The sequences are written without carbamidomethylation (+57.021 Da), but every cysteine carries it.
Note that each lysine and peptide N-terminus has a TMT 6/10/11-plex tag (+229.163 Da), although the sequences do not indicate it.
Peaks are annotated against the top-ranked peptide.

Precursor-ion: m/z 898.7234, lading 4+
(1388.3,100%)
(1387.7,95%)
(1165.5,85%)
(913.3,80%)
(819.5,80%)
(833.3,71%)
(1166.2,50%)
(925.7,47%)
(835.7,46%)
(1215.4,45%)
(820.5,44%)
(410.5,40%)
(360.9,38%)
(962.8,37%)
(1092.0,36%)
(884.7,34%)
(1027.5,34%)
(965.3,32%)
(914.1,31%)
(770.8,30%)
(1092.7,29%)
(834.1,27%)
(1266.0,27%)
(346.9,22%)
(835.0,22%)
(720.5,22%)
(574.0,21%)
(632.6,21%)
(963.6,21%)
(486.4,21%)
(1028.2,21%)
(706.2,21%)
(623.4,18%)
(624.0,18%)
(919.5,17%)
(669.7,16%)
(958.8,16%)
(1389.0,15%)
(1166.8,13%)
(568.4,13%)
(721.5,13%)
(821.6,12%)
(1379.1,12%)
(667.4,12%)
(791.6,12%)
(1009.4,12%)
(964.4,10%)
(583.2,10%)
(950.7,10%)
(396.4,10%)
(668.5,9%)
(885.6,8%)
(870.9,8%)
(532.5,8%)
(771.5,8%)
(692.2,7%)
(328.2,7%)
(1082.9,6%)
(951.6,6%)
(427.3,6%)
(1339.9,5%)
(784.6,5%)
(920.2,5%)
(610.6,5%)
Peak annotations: 568.4 -> y5; 667.4 -> y6; 669.7 -> y10++; 784.6 -> y12++; 833.3 -> y13++; 913.3 -> y14++; 962.8 -> y15++; 1027.5 -> y16++; 1092.0 -> y17++; 1165.5 -> y18++; 1387.7 -> y22++; 486.4 -> b3; 720.5 -> b5; 360.9 -> b5++; 819.5 -> b6; 410.5 -> b6++; 532.5 -> b8++; 632.6 -> b10++; 706.2 -> b11++; 770.8 -> b12++; 884.7 -> b14++; 791.6 -> a6; 583.2 -> b4 or b9++; 721.5 -> b5 isotope; 820.5 -> b6 isotope
Best match: QAGPHVPFTVFEEVCPTESKPEVPQAPR
Estimated confidence: almost certain
Other candidates: none close
Elemental formula: C156[13C]8H253N39[15N]2O47S
Monoisotopic mass: 3590.8597 Da
Bonds covered: 14 of 27
From protein: Separin (ESPL1, Q14674)
Taxon: Homo sapiens
Observed mass: 3590.864 Da
Residues the ladder does not order: Q1-G3, P4-H5, P7-F8, T9-V10, T17-E18, S19-E22, P24-R28

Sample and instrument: Sample organism: Homo sapiens. Proteolysis: trypsin. Mass spectrometer Orbitrap Fusion Lumos, fragmentation CID. Fragment masses are of low resolution, good to about 0.5 m/z.